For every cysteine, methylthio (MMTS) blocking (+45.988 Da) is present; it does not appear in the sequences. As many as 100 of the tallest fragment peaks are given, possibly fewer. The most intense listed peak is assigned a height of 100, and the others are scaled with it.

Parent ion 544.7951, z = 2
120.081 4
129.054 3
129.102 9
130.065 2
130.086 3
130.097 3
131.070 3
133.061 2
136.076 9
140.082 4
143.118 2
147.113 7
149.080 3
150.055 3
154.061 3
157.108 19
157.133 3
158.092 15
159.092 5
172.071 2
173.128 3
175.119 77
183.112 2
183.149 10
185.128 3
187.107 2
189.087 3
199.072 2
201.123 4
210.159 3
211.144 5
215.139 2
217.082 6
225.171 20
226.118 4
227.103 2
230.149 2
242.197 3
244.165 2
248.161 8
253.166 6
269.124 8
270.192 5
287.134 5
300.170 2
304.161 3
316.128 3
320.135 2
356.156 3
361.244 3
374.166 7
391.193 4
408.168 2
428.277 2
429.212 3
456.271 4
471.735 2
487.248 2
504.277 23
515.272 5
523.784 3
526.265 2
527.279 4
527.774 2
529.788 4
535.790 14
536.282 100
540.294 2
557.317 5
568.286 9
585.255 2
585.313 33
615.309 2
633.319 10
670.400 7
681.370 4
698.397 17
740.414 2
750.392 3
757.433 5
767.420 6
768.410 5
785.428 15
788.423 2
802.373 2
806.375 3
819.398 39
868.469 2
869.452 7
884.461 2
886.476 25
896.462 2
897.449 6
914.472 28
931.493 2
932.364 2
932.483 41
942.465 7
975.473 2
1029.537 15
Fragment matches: {"536.282": "precursor-NH3++", "175.119": "y1", "932.483": "y7", "819.398": "y6", "585.313": "b4", "914.472": "b7", "886.476": "a7", "504.277": "y4", "157.108": "y1-H2O", "698.397": "b5", "158.092": "y1-NH3", "785.428": "b6", "535.790": "precursor-H2O++", "633.319": "y5", "568.286": "b4-NH3", "374.166": "y3-NH3", "670.400": "a5", "253.166": "b2-NH3", "767.420": "b6-H2O", "217.082": "internal SE", "897.449": "b7-NH3", "557.317": "a4", "270.192": "b2", "757.433": "a6", "159.092": "immonium W", "287.134": "y2-NH3", "768.410": "b6-NH3", "391.193": "y3", "681.370": "b5-NH3", "201.123": "internal LS", "456.271": "b3", "189.087": "internal SE-CO", "429.212": "internal LWE", "242.197": "a2", "173.128": "internal LS-CO", "316.128": "internal WE", "304.161": "y2", "183.112": "internal LS-H2O", "487.248": "y4-NH3", "896.462": "b7-H2O", "300.170": "internal LW", "615.309": "y5-H2O", "199.072": "internal SE-H2O", "802.373": "y6-NH3", "428.277": "a3"}
First choice: RLWELSER, near certain
Elemental formula: C48H77N15O14 | Precursor error: -1.6 ppm | Bond coverage: 7 of 7 | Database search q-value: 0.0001 | Precursor neutral mass: 1087.576 Da | Residues the ladder does not order: none

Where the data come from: The sample analysed here came from Marchantia polymorpha. Digestion of the proteins employed trypsin. The mass spectrometer used was Orbitrap Exploris 480, with HCD as the fragmentation method.